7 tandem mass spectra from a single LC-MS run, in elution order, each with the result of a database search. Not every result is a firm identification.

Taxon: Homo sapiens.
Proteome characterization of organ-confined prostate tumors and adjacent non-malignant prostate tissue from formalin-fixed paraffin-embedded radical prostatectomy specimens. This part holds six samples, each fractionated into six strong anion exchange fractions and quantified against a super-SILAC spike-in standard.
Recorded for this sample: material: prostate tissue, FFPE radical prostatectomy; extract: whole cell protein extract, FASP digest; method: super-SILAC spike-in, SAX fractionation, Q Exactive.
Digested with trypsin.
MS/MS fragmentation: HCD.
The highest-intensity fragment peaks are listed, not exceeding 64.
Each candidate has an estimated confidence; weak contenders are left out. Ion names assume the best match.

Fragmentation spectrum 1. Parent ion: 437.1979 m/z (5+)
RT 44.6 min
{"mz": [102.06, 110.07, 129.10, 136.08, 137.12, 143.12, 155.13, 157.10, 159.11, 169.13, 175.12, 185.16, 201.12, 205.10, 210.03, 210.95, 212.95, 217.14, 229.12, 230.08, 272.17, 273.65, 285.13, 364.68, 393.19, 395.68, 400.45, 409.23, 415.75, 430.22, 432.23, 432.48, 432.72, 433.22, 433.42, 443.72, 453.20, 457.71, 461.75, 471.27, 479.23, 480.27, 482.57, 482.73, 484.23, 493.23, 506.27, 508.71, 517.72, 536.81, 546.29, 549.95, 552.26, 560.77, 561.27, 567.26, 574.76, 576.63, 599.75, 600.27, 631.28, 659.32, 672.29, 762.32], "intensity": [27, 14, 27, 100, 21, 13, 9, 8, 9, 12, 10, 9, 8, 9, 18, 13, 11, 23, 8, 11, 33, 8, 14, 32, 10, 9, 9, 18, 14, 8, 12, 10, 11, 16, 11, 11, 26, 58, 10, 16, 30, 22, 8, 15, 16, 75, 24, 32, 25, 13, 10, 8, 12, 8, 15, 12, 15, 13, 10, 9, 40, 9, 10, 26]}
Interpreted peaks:
* 175.12 = y1
* 272.17 = y2
* 409.23 = y3
* 546.29 = y4
* 273.65 = y4 2+
* 395.68 = y6 2+
* 453.20 = y7 2+
* 517.72 = y8 2+
* 364.68 = b5 2+
* 393.19 = b6 2+
* 457.71 = b7 2+
* 493.23 = b8 2+
* 574.76 = b9 2+
* 508.71 = y8-H2O 2+
* 484.23 = b8-H2O 2+
* 102.06 = Imm-E
* 110.07 = Imm-H
* 136.08 = Imm-Y
First choice: RRHYN(+0.98)GEAYEDDEHHPR, probability 0.99

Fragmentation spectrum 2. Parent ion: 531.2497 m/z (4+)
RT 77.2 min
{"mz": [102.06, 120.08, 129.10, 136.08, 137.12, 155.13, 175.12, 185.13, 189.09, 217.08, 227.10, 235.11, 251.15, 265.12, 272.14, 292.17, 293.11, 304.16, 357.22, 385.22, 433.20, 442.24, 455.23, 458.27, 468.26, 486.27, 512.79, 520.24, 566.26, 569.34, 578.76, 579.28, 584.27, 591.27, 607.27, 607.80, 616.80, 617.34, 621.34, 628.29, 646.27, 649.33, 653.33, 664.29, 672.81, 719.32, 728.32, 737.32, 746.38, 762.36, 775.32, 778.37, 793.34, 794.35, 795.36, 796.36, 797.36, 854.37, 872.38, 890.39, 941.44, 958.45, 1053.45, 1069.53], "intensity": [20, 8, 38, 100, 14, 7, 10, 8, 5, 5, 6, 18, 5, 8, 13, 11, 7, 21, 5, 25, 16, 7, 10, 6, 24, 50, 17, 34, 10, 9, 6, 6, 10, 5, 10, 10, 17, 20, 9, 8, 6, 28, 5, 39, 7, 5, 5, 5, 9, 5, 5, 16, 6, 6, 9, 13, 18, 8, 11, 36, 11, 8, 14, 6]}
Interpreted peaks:
* 175.12 = y1
* 304.16 = y2
* 433.20 = y3
* 520.24 = y4
* 607.27 = y5
* 664.29 = y6
* 793.34 = y7
* 890.39 = y8
* 1053.45 = y9
* 591.27 = y10 2+
* 672.81 = y11 2+
* 737.32 = y12 2+
* 272.14 = b2
* 385.22 = b3
* 486.27 = b4
* 649.33 = b5
* 778.37 = b6
* 941.44 = b7
* 1069.53 = b8
* 616.80 = b9 2+
* 646.27 = y6-H2O
* 775.32 = y7-H2O
* 872.38 = y8-H2O
* 728.32 = y12-H2O 2+
* 468.26 = b4-H2O
* 607.80 = b9-H2O 2+
* 357.22 = a3
* 458.27 = a4
* 621.34 = a5
* 189.09 = int(SE-CO)
* 217.08 = int(SE)
* 227.10 = int(PE)
* 265.12 = int(TY)
* 292.17 = int(YK)
* 293.11 = int(YE)
* 455.23 = int(YKY)
* 584.27 = int(YEYK)
* 102.06 = Imm-E
* 136.08 = Imm-Y
First choice: RDITYEYKYPEGSSEER, probability 0.99

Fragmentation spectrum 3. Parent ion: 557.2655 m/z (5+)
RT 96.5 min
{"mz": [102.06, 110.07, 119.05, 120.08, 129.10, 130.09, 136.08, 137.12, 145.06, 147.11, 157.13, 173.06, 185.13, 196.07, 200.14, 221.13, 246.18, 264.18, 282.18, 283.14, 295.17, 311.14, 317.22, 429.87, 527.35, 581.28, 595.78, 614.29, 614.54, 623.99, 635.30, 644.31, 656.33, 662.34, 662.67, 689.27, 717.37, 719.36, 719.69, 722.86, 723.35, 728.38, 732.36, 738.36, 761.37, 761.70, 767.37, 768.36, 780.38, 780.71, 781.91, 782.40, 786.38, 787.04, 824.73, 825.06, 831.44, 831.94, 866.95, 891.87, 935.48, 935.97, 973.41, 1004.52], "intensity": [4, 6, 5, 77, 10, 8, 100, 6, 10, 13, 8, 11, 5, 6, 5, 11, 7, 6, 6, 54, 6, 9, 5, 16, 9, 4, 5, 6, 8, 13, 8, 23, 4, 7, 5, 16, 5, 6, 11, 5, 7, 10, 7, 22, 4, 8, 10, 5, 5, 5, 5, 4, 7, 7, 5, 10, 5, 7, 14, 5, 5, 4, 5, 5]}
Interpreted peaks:
* 147.11 = y1
* 246.18 = y2
* 317.22 = y3
* 527.35 = y5
* 264.18 = y5 2+
* 717.37 = y12 2+
* 831.44 = y14 2+
* 866.95 = y15 2+
* 935.48 = y16 2+
* 623.99 = y16 3+
* 719.36 = y19 3+
* 738.36 = y20 3+
* 767.37 = y21 3+
* 786.38 = y22 3+
* 824.73 = y23 3+
* 311.14 = b2
* 129.10 = y1-H2O
* 130.09 = y1-NH3
* 283.14 = a2
* 145.06 = int(GS)
* 157.13 = int(LA-CO)
* 173.06 = int(DG)
* 185.13 = int(LA)
* 282.18 = int(PLA)
* 102.06 = Imm-E
* 110.07 = Imm-H
* 120.08 = Imm-F
* 136.08 = Imm-Y
* 719.69 = y19 3+ 13C
* 831.94 = y14 2+ 13C
First choice: YFDGSGGN(+0.98)NHAVEHYRETGYPLAVK, probability 0.45 or YFDGSGGNN(+0.98)HAVEHYRETGYPLAVK, probability 0.45 or YFDGSGGNNHAVEHYRETGYPLAVK via the M+1 peak, probability 0.10

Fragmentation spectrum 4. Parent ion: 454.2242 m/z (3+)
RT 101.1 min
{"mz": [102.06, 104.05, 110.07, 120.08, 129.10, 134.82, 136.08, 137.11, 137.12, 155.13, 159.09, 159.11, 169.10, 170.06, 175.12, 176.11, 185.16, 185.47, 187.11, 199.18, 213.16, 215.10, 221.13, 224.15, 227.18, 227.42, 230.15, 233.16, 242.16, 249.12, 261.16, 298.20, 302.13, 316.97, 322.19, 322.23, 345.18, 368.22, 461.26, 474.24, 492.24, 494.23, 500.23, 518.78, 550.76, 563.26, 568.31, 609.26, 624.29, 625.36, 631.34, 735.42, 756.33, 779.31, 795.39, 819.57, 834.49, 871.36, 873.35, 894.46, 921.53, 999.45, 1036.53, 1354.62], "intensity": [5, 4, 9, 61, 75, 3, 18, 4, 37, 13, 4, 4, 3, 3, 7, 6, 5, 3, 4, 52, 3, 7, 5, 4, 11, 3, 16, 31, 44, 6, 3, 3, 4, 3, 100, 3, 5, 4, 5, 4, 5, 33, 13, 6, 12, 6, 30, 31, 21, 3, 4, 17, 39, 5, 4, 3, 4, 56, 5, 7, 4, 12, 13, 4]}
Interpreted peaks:
* 175.12 = y1
* 322.19 = y2
* 494.23 = y4
* 609.26 = y5
* 756.33 = y6
* 871.36 = y7
* 999.45 = y8
* 500.23 = y8 2+
* 550.76 = y9 2+
* 624.29 = y10 2+
* 261.16 = b2
* 233.16 = a2
* 221.13 = int(FT-CO)
* 230.15 = int(TK)
* 249.12 = int(FT)
* 345.18 = int(TKD)
* 120.08 = Imm-F
First choice: IFTKDFN(+0.98)GDFR, probability 0.99

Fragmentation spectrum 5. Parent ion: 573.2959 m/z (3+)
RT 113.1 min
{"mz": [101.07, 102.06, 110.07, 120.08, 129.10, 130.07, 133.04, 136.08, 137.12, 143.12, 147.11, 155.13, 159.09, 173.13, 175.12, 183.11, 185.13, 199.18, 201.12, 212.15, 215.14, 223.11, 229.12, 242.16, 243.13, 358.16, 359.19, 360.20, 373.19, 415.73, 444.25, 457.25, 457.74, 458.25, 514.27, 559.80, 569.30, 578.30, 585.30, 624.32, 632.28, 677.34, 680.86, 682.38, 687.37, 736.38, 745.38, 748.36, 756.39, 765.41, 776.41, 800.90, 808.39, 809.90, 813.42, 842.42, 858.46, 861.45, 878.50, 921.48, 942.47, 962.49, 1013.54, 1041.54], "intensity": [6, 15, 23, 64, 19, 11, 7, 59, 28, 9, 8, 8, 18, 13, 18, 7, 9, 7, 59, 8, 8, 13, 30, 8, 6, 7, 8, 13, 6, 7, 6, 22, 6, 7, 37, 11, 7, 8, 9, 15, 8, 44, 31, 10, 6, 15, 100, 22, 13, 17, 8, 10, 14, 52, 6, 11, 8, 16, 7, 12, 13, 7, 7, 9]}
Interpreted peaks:
* 175.12 = y1
* 360.20 = y4
* 457.25 = y5
* 514.27 = y6
* 677.34 = y7
* 776.41 = y8
* 962.49 = y9
* 559.80 = y10 2+
* 624.32 = y11 2+
* 680.86 = y12 2+
* 745.38 = y13 2+
* 809.90 = y14 2+
* 229.12 = b2
* 358.16 = b3
* 756.39 = b6
* 942.47 = b7
* 1041.54 = b8
* 736.38 = y13-H2O 2+
* 800.90 = y14-H2O 2+
* 201.12 = a2
* 1013.54 = a8
* 215.14 = int(EL-CO)
* 243.13 = int(EL)
* 102.06 = Imm-E
* 136.08 = Imm-Y
* 159.09 = Imm-W
First choice: VEELERWVYGPGGAR, probability 0.99

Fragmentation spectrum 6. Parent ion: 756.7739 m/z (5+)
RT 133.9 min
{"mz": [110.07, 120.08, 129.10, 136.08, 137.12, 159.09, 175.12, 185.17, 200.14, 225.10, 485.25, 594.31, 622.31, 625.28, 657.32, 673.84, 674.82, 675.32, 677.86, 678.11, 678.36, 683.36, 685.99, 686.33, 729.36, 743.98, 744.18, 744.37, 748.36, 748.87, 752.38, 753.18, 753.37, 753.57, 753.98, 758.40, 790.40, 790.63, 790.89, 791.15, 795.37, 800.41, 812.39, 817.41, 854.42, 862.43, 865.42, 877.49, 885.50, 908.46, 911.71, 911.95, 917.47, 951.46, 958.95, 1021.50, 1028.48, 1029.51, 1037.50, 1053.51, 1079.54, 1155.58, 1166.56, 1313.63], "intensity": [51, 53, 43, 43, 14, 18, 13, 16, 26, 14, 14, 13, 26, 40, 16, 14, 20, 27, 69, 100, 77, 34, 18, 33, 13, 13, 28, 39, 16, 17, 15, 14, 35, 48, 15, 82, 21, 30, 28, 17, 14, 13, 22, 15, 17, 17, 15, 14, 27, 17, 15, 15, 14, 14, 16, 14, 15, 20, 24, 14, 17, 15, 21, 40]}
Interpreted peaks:
* 175.12 = y1
* 877.49 = y7
* 1155.58 = y9
* 683.36 = y11 2+
* 800.41 = y13 2+
* 917.47 = y15 2+
* 1029.51 = y17 2+
* 1053.51 = y27 3+
* 729.36 = y31 5+
* 225.10 = b2
* 485.25 = b4
* 622.31 = b5
* 625.28 = b11 2+
* 674.82 = b12 2+
* 748.36 = b13 2+
* 812.39 = b14 2+
* 865.42 = y14-NH3 2+
* 908.46 = y15-H2O 2+
* 594.31 = a5
* 743.98 = parent-CH4SO 5+
* 753.18 = parent-H2O 5+
* 753.37 = parent-NH3 5+
* 110.07 = Imm-H
* 120.08 = Imm-F
* 136.08 = Imm-Y
* 675.32 = b12 2+ 13C
* 744.18 = parent-CH4SO 5+ 13C
* 744.37 = parent-CH4SO 5+ 13C2
* 748.87 = b13 2+ 13C
* 753.57 = parent-NH3 5+ 13C
First choice: HSLFHPEDTGQVFQVSHSFPHPLYDM(+15.99)SLLKNR, probability 0.90

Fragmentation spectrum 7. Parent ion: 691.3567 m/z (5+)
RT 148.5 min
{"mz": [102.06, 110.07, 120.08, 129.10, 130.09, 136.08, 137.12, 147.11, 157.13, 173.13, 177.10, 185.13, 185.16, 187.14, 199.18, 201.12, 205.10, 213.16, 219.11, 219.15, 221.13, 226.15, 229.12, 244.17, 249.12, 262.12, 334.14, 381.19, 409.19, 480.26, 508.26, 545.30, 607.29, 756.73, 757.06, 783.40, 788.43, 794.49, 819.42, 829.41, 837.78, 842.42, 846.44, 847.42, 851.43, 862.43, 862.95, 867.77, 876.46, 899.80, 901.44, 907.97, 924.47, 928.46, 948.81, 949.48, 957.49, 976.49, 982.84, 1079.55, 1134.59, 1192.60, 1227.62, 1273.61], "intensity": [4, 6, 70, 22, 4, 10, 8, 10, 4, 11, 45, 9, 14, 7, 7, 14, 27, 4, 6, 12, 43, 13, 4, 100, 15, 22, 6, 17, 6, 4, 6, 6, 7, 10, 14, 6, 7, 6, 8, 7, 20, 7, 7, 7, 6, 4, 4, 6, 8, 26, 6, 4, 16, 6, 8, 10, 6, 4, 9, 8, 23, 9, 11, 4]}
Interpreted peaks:
* 147.11 = y1
* 244.17 = y2
* 851.43 = y15 2+
* 907.97 = y16 2+
* 837.78 = y23 3+
* 899.80 = y25 3+
* 948.81 = y26 3+
* 205.10 = b2
* 262.12 = b3
* 409.19 = b4
* 508.26 = b5
* 876.46 = b17 2+
* 129.10 = y1-H2O
* 130.09 = y1-NH3
* 226.15 = y2-H2O
* 842.42 = y15-H2O 2+
* 177.10 = a2
* 381.19 = a4
* 480.26 = a5
* 173.13 = int(VT-CO)
* 185.16 = int(VL-CO)
* 201.12 = int(VT)
* 213.16 = int(VL)
* 219.11 = int(FA)
* 221.13 = int(TF-CO)
* 229.12 = int(LD)
* 249.12 = int(TF)
* 334.14 = int(FAD)
* 102.06 = Imm-E
* 110.07 = Imm-H
* 120.08 = Imm-F
First choice: GFGFVTFADPASVDKVLGQPHHELDSKTIDPK, probability 0.90